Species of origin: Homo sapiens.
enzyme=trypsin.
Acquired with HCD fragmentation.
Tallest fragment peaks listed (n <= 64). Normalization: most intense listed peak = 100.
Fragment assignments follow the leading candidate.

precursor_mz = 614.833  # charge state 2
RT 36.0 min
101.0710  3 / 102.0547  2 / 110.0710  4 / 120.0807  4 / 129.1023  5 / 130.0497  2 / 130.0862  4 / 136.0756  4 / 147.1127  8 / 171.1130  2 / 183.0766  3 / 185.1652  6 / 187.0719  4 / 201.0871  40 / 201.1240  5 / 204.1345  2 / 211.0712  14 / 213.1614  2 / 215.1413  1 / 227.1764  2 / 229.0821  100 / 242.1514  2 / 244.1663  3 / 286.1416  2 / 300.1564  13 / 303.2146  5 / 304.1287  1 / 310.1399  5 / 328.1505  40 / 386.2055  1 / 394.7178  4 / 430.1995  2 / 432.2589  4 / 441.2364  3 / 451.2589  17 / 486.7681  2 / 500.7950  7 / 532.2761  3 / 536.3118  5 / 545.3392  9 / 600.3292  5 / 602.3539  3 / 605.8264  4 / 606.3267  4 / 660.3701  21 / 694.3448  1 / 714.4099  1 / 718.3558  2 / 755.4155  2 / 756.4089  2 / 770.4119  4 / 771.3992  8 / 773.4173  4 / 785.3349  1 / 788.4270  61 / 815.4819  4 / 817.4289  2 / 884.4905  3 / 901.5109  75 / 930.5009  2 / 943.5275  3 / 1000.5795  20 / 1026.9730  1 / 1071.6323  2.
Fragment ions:
y1: 147.1127
y2: 303.2146
y3: 432.2589
y4: 545.3392
y5: 660.3701
y6: 788.4270
y6 2+: 394.7178
y7: 901.5109
y7 2+: 451.2589
y8: 1000.5795
y8 2+: 500.7950
y9 2+: 536.3118
b2: 229.0821
b3: 328.1505
b4: 441.2364
y1-H2O: 129.1023
y1-NH3: 130.0862
y6-H2O: 770.4119
y6-NH3: 771.3992
y6-NH3 2+: 386.2055
y7-NH3: 884.4905
b2-H2O: 211.0712
b3-H2O: 310.1399
a1: 130.0497
a2: 201.0871
a3: 300.1564
precursor-H2O 2+: 605.8264
internal AV: 171.1130
internal VI-CO: 185.1652
internal VI: 213.1614
internal IQ: 242.1514
imm. Q: 101.0710
imm. E: 102.0547
precursor-H2O 2+ 13C: 606.3267
First choice: (ac)-DAVIQDLERK (0.99)
Mods: acetylation on the N-terminus
Elemental formula: C52H89N15O19
Share of listed intensity explained: 87%
Bonds covered: 9 of 9
Species: Homo sapiens
Measured neutral mass: 1227.651 Da
Order not fixed by the main ion series: none